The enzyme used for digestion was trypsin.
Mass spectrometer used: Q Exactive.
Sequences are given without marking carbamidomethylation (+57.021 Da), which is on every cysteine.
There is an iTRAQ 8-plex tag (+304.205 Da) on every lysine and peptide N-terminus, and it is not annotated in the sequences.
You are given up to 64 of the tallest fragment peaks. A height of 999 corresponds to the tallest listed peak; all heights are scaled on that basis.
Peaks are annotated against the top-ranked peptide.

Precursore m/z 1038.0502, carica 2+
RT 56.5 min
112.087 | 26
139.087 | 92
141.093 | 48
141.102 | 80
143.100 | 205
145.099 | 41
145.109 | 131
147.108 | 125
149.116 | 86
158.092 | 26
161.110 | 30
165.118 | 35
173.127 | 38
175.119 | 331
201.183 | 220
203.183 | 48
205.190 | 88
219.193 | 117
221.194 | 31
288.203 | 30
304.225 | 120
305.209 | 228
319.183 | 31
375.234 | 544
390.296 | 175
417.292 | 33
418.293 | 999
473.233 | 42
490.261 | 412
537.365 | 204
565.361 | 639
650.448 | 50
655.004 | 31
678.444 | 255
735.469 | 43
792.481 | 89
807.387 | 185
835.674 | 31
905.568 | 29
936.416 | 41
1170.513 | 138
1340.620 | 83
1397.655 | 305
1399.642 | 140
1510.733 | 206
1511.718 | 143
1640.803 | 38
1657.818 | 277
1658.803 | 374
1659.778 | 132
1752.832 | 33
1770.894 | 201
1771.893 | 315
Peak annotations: 112.087 immonium R-17, 158.092 y1-17, 175.119 y1, 288.203 y2, 375.234 y3, 390.296 a1, 418.293 b1, 473.233 y4-17, 490.261 y4, 537.365 a2, 565.361 b2, 650.448 a3, 678.444 b3, 735.469 b4, 792.481 b5, 807.387 y7, 905.568 b6, 936.416 y8, 1170.513 y10, 1340.620 y12, 1397.655 y13, 1510.733 y14, 1640.803 y15-17, 1657.818 y15
Leading candidate: LFIGGLSFETTDDSLR
Match confidence: firm, 99%
Next best: nothing close
Formula: C86[13C]7H147N22[15N]O30
Share of listed intensity explained: 62%